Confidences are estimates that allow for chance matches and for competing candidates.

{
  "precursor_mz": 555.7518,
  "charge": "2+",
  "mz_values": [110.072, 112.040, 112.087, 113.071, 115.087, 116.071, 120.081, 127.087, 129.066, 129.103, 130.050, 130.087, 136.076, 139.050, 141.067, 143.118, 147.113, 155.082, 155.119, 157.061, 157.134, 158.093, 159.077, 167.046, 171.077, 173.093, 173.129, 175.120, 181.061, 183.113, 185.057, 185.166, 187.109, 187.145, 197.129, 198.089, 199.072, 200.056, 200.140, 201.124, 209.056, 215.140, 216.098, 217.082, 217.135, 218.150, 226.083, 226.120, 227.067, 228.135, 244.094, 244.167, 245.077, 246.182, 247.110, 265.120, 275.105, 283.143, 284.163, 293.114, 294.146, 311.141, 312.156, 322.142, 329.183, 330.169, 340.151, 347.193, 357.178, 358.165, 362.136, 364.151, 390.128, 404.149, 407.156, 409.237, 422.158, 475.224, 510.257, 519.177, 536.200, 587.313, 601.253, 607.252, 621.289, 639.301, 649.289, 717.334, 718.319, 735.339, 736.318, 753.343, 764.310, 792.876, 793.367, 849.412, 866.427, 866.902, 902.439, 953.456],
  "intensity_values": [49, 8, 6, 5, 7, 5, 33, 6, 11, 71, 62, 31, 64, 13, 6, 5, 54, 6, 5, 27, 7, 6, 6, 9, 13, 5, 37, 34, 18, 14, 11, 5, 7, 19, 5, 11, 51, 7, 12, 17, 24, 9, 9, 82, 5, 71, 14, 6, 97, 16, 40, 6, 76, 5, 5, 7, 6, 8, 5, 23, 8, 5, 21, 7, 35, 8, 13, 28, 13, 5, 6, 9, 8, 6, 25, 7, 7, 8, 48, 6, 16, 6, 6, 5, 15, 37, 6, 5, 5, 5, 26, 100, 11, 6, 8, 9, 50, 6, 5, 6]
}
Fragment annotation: y1 +K at 147.113 | y2 +A at 218.150 | y3 +E at 347.193 | y4 +Y at 510.257 | y5 +E at 639.301 | y6 +N at 753.343 | y7 +L at 866.427 | y8 +S at 953.456 | b2 +[Acetyl]-DS at 245.077 | b3 +L at 358.165 | b5 +NE at 601.253 | b6 +Y at 764.310 | y1-H2O at 129.103 | y1-NH3 at 130.087 | y2-H2O at 200.140 | y2-NH3 at 201.124 | y3-H2O at 329.183 | y5-H2O at 621.289 | y6-H2O at 735.339 | y6-NH3 at 736.318 | b2-H2O at 227.067 | b3-H2O at 340.151 | a1 at 130.050 | a2 at 217.082 | a3 at 330.169 | internal NE-CO at 216.098 | internal NE-H2O at 226.083 | internal LN at 228.135 | internal NE at 244.094 | internal EY-CO at 265.120 | internal EY-H2O at 275.105 | internal EY at 293.114 | internal LNE at 357.178 | internal YEA at 364.151 | internal EYE-H2O at 404.149 | internal NEY at 407.156 | internal EYE at 422.158 | internal NEYE at 536.200 | Y immonium at 136.076
Rank 1: [Acetyl]-DSLNEYEAK
Match confidence: fairly high
Chemical formula: C47H71N11O20 | Monoisotopic mass: 1109.4877 Da | Mass error: +1.2 ppm | Explained intensity: 65% | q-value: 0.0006 | From protein: Laminin subunit alpha-3 (LAMA3, Q16787) | Protein positions: 2026-2034 | Taxon: Homo sapiens | Neutral mass: 1109.489 Da | Order taken from the database: none

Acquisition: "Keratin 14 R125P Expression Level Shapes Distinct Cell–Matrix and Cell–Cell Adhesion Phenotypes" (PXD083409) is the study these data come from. The material is from Homo sapiens. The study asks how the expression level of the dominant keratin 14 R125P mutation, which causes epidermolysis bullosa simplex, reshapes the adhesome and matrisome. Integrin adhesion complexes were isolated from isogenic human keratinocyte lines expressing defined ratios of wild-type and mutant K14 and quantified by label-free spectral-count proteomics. Recorded for this sample: material: integrin adhesion complexes from keratinocytes; time: 72 h culture; extract: DTBP-crosslinked integrin adhesion complex isolation, in-gel trypsin digestion. Proteolysis: trypsin. Acquisition was done on Q Exactive HF.